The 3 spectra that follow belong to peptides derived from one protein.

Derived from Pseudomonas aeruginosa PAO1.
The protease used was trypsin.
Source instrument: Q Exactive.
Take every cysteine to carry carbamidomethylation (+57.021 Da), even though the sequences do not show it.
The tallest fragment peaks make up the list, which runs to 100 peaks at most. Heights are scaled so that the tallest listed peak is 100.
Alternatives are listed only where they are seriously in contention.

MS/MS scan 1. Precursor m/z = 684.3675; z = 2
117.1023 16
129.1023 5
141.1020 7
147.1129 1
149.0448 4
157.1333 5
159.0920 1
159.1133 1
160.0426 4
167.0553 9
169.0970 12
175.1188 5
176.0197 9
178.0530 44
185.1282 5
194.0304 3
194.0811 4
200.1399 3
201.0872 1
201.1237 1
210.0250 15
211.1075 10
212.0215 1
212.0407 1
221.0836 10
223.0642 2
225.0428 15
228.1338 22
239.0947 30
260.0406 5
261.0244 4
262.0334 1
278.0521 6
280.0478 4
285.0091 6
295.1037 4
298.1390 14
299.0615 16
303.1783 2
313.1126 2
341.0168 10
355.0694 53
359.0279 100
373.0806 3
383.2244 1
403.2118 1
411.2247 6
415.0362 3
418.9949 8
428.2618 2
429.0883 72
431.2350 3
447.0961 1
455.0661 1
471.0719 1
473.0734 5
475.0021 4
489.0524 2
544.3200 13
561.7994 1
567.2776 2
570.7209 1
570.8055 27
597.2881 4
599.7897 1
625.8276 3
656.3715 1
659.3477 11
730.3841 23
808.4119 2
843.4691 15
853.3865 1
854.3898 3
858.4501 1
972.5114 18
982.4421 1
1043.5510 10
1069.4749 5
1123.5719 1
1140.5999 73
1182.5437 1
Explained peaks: 175.1188 -> y1 +R; 303.1783 -> y2 +Q; 431.2350 -> y3 +Q; 544.3200 -> y4 +L; 659.3477 -> y5 +D; 730.3841 -> y6 +A; 843.4691 -> y7 +L; 972.5114 -> y8 +E; 1043.5510 -> y9 +A; 1140.5999 -> y10 +P; 570.8055 -> y10^2; 228.1338 -> b2 +VQ; 1123.5719 -> y10-NH3; 561.7994 -> y10-H2O^2; 625.8276 -> y11-H2O^2; 211.1075 -> b2-NH3; 200.1399 -> a2; 298.1390 -> PAE internal; 411.2247 -> PAEL internal; 597.2881 -> PAELAD internal
Suggested sequence: VQPAELADLQQR
Conf.: 99%

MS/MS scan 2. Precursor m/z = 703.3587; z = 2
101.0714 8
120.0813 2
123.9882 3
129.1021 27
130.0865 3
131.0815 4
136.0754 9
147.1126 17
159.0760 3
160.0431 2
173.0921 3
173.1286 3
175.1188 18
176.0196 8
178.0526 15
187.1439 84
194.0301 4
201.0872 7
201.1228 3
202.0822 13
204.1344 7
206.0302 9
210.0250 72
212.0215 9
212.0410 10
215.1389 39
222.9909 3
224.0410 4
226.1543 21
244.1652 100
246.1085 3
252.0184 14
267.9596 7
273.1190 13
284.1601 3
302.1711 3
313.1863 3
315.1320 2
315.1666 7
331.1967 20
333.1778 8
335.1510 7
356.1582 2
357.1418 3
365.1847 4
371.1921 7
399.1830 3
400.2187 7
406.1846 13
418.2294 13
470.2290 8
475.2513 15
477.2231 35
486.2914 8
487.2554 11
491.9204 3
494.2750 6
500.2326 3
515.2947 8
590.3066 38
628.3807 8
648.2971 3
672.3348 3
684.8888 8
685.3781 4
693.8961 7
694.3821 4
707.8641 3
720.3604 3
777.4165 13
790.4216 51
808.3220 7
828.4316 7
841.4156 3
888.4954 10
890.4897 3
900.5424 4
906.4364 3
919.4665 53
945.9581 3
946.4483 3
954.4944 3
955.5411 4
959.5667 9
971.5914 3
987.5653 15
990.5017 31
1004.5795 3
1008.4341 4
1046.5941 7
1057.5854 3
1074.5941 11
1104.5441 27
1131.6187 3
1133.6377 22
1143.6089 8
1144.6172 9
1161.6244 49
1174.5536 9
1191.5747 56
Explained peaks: 175.1188 -> y1 +R; 335.1510 -> y2 +C; 406.1846 -> y3 +A; 477.2231 -> y4 +A; 590.3066 -> y5 +L; 790.4216 -> y7 +SL; 919.4665 -> y8 +E; 990.5017 -> y9 +A; 1104.5441 -> y10 +N; 1191.5747 -> y11 +S; 215.1389 -> b2 +TL; 302.1711 -> b3 +S; 487.2554 -> b5 +NA; 1174.5536 -> y11-NH3; 284.1601 -> b3-H2O; 399.1830 -> b4-NH3; 470.2290 -> b5-NH3; 187.1439 -> a2; 273.1190 -> SNA internal; 315.1320 -> NAE internal; 315.1666 -> LSN internal
Suggested sequence: TLSNAESLLAACR
Conf.: 99%
Likely interfering peptide: SASIRIPYVSSPK/2 at m/z 702.90, with 147.1126 -> y1; 159.0760 -> b2; 244.1652 -> y2; 246.1085 -> b3; 331.1967 -> y3; 418.2294 -> y4; 515.2947 -> b5; 628.3807 -> b6; 777.4165 -> y7; 888.4954 -> b8; 987.5653 -> b9; 1046.5941 -> y9; 1074.5941 -> b10; 1161.6244 -> b11

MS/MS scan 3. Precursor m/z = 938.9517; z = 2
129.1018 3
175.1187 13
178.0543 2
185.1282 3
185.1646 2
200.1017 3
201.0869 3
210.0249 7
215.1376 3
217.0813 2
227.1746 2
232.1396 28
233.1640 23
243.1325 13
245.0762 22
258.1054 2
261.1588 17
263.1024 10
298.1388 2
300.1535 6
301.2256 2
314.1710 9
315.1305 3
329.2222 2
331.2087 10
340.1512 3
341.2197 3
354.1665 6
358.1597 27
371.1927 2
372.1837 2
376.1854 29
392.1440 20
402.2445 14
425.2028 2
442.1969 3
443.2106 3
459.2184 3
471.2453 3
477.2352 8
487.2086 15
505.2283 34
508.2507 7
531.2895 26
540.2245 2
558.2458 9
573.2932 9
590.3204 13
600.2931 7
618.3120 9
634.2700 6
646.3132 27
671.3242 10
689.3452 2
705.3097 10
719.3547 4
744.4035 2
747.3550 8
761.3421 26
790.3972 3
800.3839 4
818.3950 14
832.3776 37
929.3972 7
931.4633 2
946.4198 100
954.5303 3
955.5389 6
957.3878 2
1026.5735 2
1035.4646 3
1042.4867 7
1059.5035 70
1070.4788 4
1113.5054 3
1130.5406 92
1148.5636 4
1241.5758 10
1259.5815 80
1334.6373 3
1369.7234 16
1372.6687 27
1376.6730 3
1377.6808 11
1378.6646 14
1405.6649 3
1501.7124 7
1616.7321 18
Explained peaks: 175.1187 -> y1 +R; 232.1396 -> y2 +G; 331.2087 -> y3 +V; 402.2445 -> y4 +A; 531.2895 -> y5 +E; 646.3132 -> y6 +D; 761.3421 -> y7 +D; 832.3776 -> y8 +A; 946.4198 -> y9 +N; 1059.5035 -> y10 +L; 1130.5406 -> y11 +A; 1259.5815 -> y12 +E; 1372.6687 -> y13 +L; 1501.7124 -> y14 +E; 1616.7321 -> y15 +D; 261.1588 -> b2 +LF; 376.1854 -> b3 +D; 505.2283 -> b4 +E; 618.3120 -> b5 +L; 747.3550 -> b6 +E; 818.3950 -> b7 +A; 929.3972 -> y9-NH3; 1042.4867 -> y10-NH3; 1113.5054 -> y11-NH3; 1241.5758 -> y12-H2O; 800.3839 -> b7-H2O; 233.1640 -> a2; 477.2352 -> a4; 590.3204 -> a5; 719.3547 -> a6; 790.3972 -> a7; 185.1282 -> AL internal; 201.0869 -> EA internal; 215.1376 -> EL-CO internal; 217.0813 -> DE-CO internal; 243.1325 -> EL internal; 245.0762 -> DE internal; 263.1024 -> FD internal; 300.1535 -> EAV internal; 314.1710 -> LEA internal; 340.1512 -> DEL-H2O internal; 358.1597 -> DEL internal; 392.1440 -> FDE internal; 443.2106 -> ELEA internal
Suggested sequence: LFDELEALNADDEAVGR
Conf.: 99%

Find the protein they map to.
DNA repair protein RecN (recN, Q9HV41).

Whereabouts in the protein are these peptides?
TLSNAESLLAACR (216-228), VQPAELADLQQR (317-328), LFDELEALNADDEAVGR (329-345).

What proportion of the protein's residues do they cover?
8% (42 of 558 residues).